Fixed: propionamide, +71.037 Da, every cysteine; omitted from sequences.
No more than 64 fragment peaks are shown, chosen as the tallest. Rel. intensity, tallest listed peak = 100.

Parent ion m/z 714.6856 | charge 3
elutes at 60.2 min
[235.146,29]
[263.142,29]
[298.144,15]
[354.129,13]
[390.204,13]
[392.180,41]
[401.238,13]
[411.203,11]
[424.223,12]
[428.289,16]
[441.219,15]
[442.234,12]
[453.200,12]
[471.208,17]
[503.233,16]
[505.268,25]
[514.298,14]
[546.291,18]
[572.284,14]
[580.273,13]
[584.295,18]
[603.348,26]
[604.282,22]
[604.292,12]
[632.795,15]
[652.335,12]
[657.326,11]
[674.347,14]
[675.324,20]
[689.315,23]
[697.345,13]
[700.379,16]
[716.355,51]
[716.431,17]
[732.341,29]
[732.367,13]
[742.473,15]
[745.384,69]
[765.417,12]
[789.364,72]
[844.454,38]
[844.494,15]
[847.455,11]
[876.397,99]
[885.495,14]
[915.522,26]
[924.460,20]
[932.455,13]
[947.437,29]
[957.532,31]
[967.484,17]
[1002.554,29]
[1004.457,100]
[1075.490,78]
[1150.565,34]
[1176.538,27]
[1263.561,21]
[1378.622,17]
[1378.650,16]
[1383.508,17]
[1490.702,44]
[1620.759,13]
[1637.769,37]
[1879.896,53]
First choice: YVELFLNSTAGASGGAYEHR [very strong]
Modifications: none | Molecular formula: C95H140N26O31 | Precursor error: +8.0 ppm | Share of listed intensity explained: 52% | Bond coverage: 16 of 19 | Species: Homo sapiens | Observed mass: 2141.035 Da
Annotated peaks: a2 at 235.146 | b2 at 263.142 | int(ELF) at 390.204 | b3 at 392.180 | y3 at 441.219 | b4 at 505.268 | y4 at 604.282 | b5 at 652.335 | y5 at 675.324 | y14++ at 689.315 | y6 at 732.341 | b6 at 765.417 | y7 at 789.364 | y8 at 876.397 | y9 at 947.437 | y10 at 1004.457 | y11 at 1075.490 | y12 at 1176.538 | y13 at 1263.561 | y15 at 1490.702 | y16-NH3 at 1620.759 | y16 at 1637.769 | y18 at 1879.896

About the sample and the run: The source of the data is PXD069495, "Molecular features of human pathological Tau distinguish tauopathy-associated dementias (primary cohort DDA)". Source organism: Homo sapiens. Conditions of this sample: material: cerebral cortex; clinical group: Alzheimer disease; extract: sarkosyl-insoluble fraction. Proteins were proteolysed with trypsin. These spectra were measured on timsTOF Pro.